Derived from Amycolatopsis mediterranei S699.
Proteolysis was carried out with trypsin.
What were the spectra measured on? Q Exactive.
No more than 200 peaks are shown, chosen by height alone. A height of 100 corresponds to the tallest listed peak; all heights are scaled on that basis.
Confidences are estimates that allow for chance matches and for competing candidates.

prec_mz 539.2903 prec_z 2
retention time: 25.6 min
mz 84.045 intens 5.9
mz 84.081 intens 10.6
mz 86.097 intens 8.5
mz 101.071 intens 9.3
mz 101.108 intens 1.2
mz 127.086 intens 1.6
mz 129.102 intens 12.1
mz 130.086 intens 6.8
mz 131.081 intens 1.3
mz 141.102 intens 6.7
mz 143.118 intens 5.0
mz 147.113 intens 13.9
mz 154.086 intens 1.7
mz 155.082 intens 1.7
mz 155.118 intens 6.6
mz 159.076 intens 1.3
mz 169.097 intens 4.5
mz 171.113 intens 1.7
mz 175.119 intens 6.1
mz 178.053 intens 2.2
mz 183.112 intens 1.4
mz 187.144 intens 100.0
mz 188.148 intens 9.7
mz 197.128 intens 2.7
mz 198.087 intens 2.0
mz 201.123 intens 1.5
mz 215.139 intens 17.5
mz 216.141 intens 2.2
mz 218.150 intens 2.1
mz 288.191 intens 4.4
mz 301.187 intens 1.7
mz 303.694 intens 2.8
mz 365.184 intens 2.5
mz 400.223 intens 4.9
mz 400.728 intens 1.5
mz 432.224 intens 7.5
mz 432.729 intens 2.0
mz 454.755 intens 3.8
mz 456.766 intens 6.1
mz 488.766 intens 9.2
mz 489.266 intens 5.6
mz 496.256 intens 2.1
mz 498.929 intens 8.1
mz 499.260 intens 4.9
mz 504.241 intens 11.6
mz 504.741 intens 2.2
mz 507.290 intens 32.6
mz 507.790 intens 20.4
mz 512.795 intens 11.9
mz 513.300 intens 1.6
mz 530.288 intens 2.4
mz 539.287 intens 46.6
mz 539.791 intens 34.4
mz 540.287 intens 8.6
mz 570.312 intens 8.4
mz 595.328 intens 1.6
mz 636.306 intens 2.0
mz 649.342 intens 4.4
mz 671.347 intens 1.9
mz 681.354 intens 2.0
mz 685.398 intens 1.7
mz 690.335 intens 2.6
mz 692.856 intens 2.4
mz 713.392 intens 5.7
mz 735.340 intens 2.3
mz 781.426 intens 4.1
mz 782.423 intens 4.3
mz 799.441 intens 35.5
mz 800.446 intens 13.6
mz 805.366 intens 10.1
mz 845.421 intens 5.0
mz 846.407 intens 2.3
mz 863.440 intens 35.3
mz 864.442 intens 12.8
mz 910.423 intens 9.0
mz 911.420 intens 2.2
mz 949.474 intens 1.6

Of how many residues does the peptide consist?
Number of residues: 10.

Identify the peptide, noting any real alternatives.
- TLGGIRDM(+15.99)AK, probability 99%

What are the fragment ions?
187.144 [a2]; 539.287 [prec^2]; 799.441 [y8-64]; 863.440 [y8]; 539.791 [prec^2 M+1]; 507.290 [prec-64^2]; 507.790 [prec-64^2 M+1]; 215.139 [b2]; 147.113 [y1]; 800.446 [y8-64 M+1]; 864.442 [y8 M+1]; 129.102 [y1-18]; 84.081 [imm(K-17)]; 188.148 [a2 M+1]; 488.766 [y9^2]; 86.097 [imm(L/I)]; 432.224 [y8^2]; 130.086 [y1-17]; 456.766 [y9-64^2]; 713.392 [b7]; 489.266 [y9^2 M+1]; 845.421 [y8-18]; 143.118 [internal-LG-28]; 400.223 [y8-64^2]; 197.128 [b2-18]; 365.184 [y3]; 530.288 [prec-18^2]; 846.407 [y8-17]; 216.141 [b2 M+1]; 218.150 [y2]; 432.729 [y8^2 M+1]; 171.113 [internal-LG]; 685.398 [a7]; 301.187 [y3-64]; 201.123 [y2-17]; 400.728 [y8-64^2 M+1]; 101.108 [imm(K)]

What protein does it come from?
Small ribosomal subunit protein uS2 (rpsB, A0A9R0NTT9), residues 147 to 156.